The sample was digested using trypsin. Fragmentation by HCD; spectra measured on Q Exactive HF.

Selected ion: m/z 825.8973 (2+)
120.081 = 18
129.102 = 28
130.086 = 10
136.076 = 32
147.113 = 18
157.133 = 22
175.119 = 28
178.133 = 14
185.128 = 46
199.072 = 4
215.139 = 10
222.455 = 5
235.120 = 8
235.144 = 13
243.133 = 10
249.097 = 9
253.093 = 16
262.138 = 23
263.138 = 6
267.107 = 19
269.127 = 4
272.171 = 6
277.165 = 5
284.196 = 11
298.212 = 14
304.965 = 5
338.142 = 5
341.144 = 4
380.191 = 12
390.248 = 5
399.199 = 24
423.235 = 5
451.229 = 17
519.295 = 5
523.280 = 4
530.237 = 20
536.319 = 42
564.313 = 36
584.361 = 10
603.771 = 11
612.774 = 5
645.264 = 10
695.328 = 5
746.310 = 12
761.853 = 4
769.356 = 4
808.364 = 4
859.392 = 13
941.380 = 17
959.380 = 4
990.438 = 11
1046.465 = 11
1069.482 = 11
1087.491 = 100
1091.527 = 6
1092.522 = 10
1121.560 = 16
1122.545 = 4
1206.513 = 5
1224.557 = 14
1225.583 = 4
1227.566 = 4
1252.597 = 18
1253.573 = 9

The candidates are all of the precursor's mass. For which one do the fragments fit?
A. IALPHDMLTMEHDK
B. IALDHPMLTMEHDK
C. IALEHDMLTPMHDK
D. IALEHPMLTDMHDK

It is D, IALEHPMLTDMHDK. Series b and y, matched ions: 8 for A, 8 for B, 14 for C and 18 for D.

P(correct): 99%
Labelled peaks:
* 129.102 = y1-H2O
* 130.086 = y1-NH3
* 147.113 = y1
* 157.133 = a2
* 185.128 = b2
* 215.139 = int(LT)
* 235.120 = int(HP)
* 243.133 = int(LE)
* 249.097 = int(EH-H2O)
* 253.093 = int(HD)
* 262.138 = y2
* 267.107 = int(EH)
* 298.212 = b3
* 380.191 = int(LEH)
* 399.199 = y3
* 451.229 = int(ALEH)
* 530.237 = y4
* 536.319 = a5
* 564.313 = b5
* 603.771 = y10-H2O^2
* 612.774 = y10^2
* 645.264 = y5
* 695.328 = b12^2
* 746.310 = y6
* 769.356 = y13^2
* 859.392 = y7
* 990.438 = y8
* 1069.482 = y9-H2O
* 1087.491 = y9
* 1121.560 = b10
* 1224.557 = y10
* 1252.597 = b11